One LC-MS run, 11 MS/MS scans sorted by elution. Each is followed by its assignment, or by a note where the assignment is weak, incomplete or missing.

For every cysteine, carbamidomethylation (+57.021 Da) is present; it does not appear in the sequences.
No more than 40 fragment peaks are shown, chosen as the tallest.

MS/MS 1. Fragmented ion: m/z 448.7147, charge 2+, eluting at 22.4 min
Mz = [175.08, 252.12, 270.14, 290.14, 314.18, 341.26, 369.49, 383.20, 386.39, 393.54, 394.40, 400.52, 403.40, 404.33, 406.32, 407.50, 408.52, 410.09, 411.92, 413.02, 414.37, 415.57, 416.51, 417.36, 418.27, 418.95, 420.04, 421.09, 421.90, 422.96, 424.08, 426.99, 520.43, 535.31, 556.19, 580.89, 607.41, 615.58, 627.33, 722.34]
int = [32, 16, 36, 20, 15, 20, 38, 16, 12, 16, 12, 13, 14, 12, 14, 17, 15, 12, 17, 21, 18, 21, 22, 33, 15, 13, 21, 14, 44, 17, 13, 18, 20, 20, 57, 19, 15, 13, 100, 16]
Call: [Formyl]-LQAEHDR
Confidence: fairly high, 90%
Explained intensity: 37%
Observed mass: 895.415 Da
Fragment matches: 175.08 [y1+ +R] | 290.14 [y2+ +D] | 556.19 [y4+ +EH] | 627.33 [y5+ +A] | 314.18 [y5++] | 270.14 [b2+ +[Formyl]-LQ] | 341.26 [b3+ +A] | 607.41 [b5+ +EH] | 722.34 [b6+ +D] | 252.12 [b2-H2O+]

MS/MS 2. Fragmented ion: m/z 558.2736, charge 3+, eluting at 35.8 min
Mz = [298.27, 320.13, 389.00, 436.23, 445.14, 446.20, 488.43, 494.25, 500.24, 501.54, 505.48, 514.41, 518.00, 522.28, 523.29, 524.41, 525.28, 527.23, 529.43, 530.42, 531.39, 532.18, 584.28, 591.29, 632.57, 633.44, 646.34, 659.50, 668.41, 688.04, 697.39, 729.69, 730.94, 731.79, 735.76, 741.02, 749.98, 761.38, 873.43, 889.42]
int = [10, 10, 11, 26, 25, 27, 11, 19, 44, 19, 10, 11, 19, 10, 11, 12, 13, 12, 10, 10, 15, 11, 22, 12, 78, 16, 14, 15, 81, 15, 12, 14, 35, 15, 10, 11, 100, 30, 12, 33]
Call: SSYASQHSQLGQE[Dehydrated]LR
Confidence: fairly high, 85%
Explained intensity: 52%
From protein: Plakophilin-4 (Pkp4, Q68FH0)
Taxon: Mus musculus
Observed mass: 1671.799 Da
Fragment matches: 527.23 [y4+] | 584.28 [y5+ +G] | 697.39 [y6+ +L] | 525.28 [y9++ +HSQ] | 632.57 [y11++ +SQ] | 668.41 [y12++ +A] | 446.20 [y12+++] | 500.24 [y13+++ +Y] | 529.43 [y14+++ +S] | 761.38 [b7+] | 320.13 [b3-H2O+] | 741.02 [b14-H2O++ or y13-H2O++] | 749.98 [y13++ or b14++]

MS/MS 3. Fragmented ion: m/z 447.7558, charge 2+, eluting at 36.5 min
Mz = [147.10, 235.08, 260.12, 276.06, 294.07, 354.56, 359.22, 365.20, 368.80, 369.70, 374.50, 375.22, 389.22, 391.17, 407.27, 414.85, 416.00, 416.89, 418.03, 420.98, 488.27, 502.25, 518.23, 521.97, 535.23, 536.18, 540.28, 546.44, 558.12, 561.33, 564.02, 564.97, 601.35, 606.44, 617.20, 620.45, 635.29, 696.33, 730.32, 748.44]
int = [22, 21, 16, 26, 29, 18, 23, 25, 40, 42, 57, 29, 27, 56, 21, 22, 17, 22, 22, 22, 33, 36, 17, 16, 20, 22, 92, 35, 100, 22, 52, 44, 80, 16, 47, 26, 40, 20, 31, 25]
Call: [Formyl]-QHIEVLK
Confidence: fairly high, 85%
Explained intensity: 34%
Observed mass: 893.497 Da
Fragment matches: 147.10 [y1+ +K] | 260.12 [y2+ +L] | 359.22 [y3+ +V] | 488.27 [y4+ +E] | 601.35 [y5+ +I] | 369.70 [y6++ +H] | 294.07 [b2+ +[Formyl]-QH] | 407.27 [b3+ +I] | 536.18 [b4+ +E] | 635.29 [b5+ +V] | 748.44 [b6+ +L] | 276.06 [b2-H2O+] | 389.22 [b3-H2O+] | 518.23 [b4-H2O+] | 730.32 [b6-H2O+]

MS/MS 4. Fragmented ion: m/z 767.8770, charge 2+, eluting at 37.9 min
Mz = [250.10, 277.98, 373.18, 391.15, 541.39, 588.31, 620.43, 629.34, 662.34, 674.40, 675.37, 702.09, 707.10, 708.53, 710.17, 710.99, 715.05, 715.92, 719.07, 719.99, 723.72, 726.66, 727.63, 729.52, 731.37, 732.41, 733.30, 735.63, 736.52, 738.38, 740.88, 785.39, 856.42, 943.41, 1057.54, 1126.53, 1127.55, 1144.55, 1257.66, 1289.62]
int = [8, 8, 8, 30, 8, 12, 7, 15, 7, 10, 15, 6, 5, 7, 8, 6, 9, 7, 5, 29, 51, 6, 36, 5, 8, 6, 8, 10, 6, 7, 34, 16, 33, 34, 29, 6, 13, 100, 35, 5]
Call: NYISNSAQ[Ammonia-loss]SNGAVVK
Confidence: medium, 65%
Lower-ranked matches: NYISNSAQSN[Ammonia-loss]GAVVK [very low, 5%]
Positional isomers that this scan does not fully resolve.
Observed mass: 1533.739 Da
Fragment matches (best match): 674.40 [y7+] | 785.39 [y8+ +Q[Ammonia-loss]] | 856.42 [y9+ +A] | 943.41 [y10+ +S] | 1057.54 [y11+ +N] | 1144.55 [y12+ +S] | 1257.66 [y13+ +I] | 629.34 [y13++] | 277.98 [b2+ +NY] | 391.15 [b3+ +I] | 1289.62 [b13+] | 1126.53 [y12-H2O+] | 1127.55 [y12-NH3+] | 620.43 [y13-H2O++] | 373.18 [b3-H2O+] | 662.34 [b6-NH3+] | 733.30 [b7-NH3+] | 250.10 [a2+]

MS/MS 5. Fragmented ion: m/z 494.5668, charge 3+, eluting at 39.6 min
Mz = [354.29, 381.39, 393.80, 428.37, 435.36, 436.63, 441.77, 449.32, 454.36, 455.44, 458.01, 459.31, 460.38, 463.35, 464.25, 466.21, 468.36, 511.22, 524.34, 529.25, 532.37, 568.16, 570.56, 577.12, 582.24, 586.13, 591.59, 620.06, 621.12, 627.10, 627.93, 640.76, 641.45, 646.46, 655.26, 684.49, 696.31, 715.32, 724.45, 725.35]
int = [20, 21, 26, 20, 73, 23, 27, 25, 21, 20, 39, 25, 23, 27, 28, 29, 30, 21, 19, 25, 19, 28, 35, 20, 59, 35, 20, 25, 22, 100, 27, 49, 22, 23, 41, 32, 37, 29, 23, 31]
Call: TAN[Deamidated]GLAADANFSNSK
Confidence: fairly high, 95%
Explained intensity: 29%
Observed mass: 1480.679 Da
Fragment matches: 435.36 [y4+] | 582.24 [y5+ +F] | 696.31 [y6+ +N] | 655.26 [y13++] | 529.25 [b6+] | 715.32 [b8+ +AD] | 393.80 [b9++ +A] | 524.34 [b11++ +NF] | 511.22 [b6-H2O+] | 441.77 [y8++ or b10-H2O++]

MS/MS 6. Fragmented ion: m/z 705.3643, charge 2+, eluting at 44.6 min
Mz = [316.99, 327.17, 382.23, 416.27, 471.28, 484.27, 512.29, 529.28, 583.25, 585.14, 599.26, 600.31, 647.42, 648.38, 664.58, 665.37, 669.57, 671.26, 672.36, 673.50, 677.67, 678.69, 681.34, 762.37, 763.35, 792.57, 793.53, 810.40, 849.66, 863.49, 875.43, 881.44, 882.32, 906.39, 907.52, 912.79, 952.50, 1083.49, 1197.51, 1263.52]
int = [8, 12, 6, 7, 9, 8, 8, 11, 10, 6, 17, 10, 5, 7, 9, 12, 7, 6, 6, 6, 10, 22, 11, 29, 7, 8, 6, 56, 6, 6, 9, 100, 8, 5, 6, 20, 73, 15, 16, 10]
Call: VLNMAAE[Dehydrated]NNPNIK
Confidence: medium, 75%
Observed mass: 1408.714 Da
Fragment matches: 471.28 [y4+] | 810.40 [y7+ +E[Dehydrated]NN] | 881.44 [y8+ +A] | 952.50 [y9+ +A] | 1083.49 [y10+ +M] | 1197.51 [y11+ +N] | 599.26 [y11++] | 327.17 [b3+ +VLN] | 529.28 [b5+ +MA] | 1263.52 [b12+] | 681.34 [y6-H2O+] | 863.49 [y8-H2O+] | 512.29 [b5-NH3+] | 583.25 [b6-NH3+] | 882.32 [y8+ iso1]

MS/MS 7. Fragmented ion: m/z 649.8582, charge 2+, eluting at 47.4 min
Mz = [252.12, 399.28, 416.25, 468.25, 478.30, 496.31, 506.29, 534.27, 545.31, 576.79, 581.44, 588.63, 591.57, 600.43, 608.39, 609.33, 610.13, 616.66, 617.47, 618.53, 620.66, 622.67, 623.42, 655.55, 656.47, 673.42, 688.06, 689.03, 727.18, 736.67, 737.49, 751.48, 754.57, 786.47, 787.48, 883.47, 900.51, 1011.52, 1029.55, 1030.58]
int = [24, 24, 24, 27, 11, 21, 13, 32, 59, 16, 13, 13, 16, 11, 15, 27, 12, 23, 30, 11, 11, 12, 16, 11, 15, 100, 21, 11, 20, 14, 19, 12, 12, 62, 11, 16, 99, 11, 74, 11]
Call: K[Formyl]IENLQEQLR
Confidence: medium, 80%
Lower-ranked matches: [Formyl]-KIENLQEQLR [very low, 10%]
Positional isomers that this scan does not fully resolve.
Observed mass: 1297.702 Da
Fragment matches (best match): 416.25 [y3+ +QLR] | 545.31 [y4+ +E] | 673.42 [y5+ +Q] | 786.47 [y6+ +L] | 900.51 [y7+ +N] | 1029.55 [y8+ +E] | 399.28 [b3+ +K[Formyl]IE] | 754.57 [b6+ +NLQ] | 883.47 [b7+ +E] | 1011.52 [b8+ +Q] | 252.12 [b2-H2O+] | 496.31 [b4-NH3+] | 608.39 [b5-H2O+] | 609.33 [b5-NH3+] | 737.49 [b6-NH3+] | 506.29 [b8++ or y8-H2O++] | 610.13 [b5-NH3+ iso1] | 787.48 [y6+ iso1] | 1030.58 [y8+ iso1]

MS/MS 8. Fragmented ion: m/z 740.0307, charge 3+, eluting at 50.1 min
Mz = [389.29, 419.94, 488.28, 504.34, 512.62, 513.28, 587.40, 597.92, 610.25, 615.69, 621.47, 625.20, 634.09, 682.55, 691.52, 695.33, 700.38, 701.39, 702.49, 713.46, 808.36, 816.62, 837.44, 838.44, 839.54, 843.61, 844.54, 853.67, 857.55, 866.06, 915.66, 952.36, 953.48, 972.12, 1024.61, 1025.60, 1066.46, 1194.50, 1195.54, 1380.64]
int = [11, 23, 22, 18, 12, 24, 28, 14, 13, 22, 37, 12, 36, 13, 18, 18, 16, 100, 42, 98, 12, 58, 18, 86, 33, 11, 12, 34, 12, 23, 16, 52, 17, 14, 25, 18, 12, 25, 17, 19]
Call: GN[Ammonia-loss]SDRPLNDNQWHNVVITR
Confidence: low, 55%
Lower-ranked matches: GNSDRPLN[Ammonia-loss]DNQWHNVVITR [very low, 15%]
Positional isomers that this scan does not fully resolve.
Observed mass: 2217.070 Da
Fragment matches (best match): 389.29 [y3+ +ITR] | 488.28 [y4+ +V] | 587.40 [y5+ +V] | 701.39 [y6+ +N] | 838.44 [y7+ +H] | 419.94 [y7++] | 1024.61 [y8+ +W] | 634.09 [y10++ +NQ] | 691.52 [y11++ +D] | 853.67 [y14++ +PLN] | 621.47 [y15+++ +R] | 513.28 [b5+] | 610.25 [b6+ +P] | 837.44 [b8+ +LN] | 952.36 [b9+ +D] | 1066.46 [b10+ +N] | 1194.50 [b11+ +Q] | 597.92 [b11++] | 1380.64 [b12+ +W] | 816.62 [b14++ +HN] | 866.06 [b15++ +V] | 915.66 [b16++ +V] | 972.12 [b17++ +I] | 844.54 [y14-H2O++] | 695.33 [a7+] | 702.49 [y6+ iso1] | 839.54 [y7+ iso1] | 953.48 [b9+ iso1] | 1025.60 [y8+ iso1] | 1195.54 [b11+ iso1]

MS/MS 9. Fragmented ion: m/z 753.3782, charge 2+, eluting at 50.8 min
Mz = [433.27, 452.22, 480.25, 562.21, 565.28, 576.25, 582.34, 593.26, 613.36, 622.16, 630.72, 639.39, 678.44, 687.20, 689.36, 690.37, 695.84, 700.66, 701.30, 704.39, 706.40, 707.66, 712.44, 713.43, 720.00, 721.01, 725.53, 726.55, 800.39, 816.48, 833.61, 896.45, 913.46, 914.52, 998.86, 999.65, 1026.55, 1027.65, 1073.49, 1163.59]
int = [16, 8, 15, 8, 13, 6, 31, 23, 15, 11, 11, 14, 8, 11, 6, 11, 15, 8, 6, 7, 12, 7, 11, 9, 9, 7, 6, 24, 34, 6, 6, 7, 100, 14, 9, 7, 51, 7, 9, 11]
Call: not identified
Observed mass: 1504.742 Da

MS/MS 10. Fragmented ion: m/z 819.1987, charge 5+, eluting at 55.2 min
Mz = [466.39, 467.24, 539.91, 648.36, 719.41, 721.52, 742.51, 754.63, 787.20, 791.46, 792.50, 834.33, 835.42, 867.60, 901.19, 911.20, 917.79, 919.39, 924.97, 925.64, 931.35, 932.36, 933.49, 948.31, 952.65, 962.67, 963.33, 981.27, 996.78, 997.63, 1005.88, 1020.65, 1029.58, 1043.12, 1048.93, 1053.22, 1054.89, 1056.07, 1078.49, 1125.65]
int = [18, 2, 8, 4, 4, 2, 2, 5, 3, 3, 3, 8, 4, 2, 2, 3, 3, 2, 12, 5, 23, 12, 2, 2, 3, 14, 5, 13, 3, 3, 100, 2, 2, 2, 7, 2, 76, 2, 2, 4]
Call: TALFENDKNAAIENDSVKPTRPSSN[Deamidated]AIEFPDANCAGVK
Confidence: very low, 25%
Lower-ranked matches: TALFENDKN[Deamidated]AAIENDSVKPTRPSSNAIEFPDANCAGVK [very low, 25%]; TALFENDKNAAIEN[Deamidated]DSVKPTRPSSNAIEFPDANCAGVK [very low, 25%]; TALFEN[Deamidated]DKNAAIENDSVKPTRPSSNAIEFPDANCAGVK [very low, 5%]
Positional isomers that this scan does not fully resolve.
Observed mass: 4090.957 Da
Fragment matches (best match): 648.36 [y6+] | 719.41 [y7+ +A] | 834.33 [y8+ +D] | 931.35 [y9+ +P] | 466.39 [y9++] | 1078.49 [y10+ +F] | 539.91 [y10++] | 791.46 [b7+] | 919.39 [b8+ +K] | 981.27 [b18++] | 924.97 [b26+++] | 962.67 [b27+++ +I] | 1005.88 [b28+++ +E] | 1054.89 [b29+++ +F] | 835.42 [y8+ iso1] | 932.36 [y9+ iso1]

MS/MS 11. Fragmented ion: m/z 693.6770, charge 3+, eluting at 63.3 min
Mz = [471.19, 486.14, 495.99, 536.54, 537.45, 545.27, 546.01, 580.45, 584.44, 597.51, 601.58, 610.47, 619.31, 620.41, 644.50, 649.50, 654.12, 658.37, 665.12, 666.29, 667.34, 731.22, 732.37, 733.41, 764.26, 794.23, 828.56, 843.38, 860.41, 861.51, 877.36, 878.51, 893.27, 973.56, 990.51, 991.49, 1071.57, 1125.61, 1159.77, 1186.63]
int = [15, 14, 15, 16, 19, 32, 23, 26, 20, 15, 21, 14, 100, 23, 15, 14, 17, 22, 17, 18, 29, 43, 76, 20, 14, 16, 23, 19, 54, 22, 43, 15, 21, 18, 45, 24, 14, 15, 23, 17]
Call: YLNDEELITQQLN[Deamidated]DLEK
Confidence: fairly high, 85%
Explained intensity: 62%
Observed mass: 2078.009 Da
Fragment matches: 619.31 [y5+] | 732.37 [y6+ +L] | 860.41 [y7+ +Q] | 545.27 [y9++ +TQ] | 658.37 [y11++ +LI] | 764.26 [b6+] | 877.36 [b7+ +L] | 990.51 [b8+ +I] | 495.99 [b8++] | 610.47 [b10++ +TQ] | 731.22 [b12++ +QL] | 843.38 [y7-NH3+] | 1071.57 [y9-H2O+] | 649.50 [y11-H2O++] | 537.45 [b9-H2O++] | 620.41 [y5+ iso1] | 733.41 [y6+ iso1] | 861.51 [y7+ iso1] | 878.51 [b7+ iso1] | 991.49 [b8+ iso1]

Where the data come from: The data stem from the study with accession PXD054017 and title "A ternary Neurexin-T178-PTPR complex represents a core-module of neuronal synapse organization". The study covers Mus musculus and Rattus norvegicus. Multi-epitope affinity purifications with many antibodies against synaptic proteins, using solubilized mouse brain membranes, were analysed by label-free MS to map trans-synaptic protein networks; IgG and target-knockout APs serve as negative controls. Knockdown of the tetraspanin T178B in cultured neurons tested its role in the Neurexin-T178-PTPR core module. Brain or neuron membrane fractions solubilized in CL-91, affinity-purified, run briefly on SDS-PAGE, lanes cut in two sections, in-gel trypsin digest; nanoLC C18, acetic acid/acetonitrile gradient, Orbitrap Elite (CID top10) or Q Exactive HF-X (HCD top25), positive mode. Protease: trypsin. Dissociation method: CID. Fragments were measured at unit resolution, so match them within 0.5 m/z.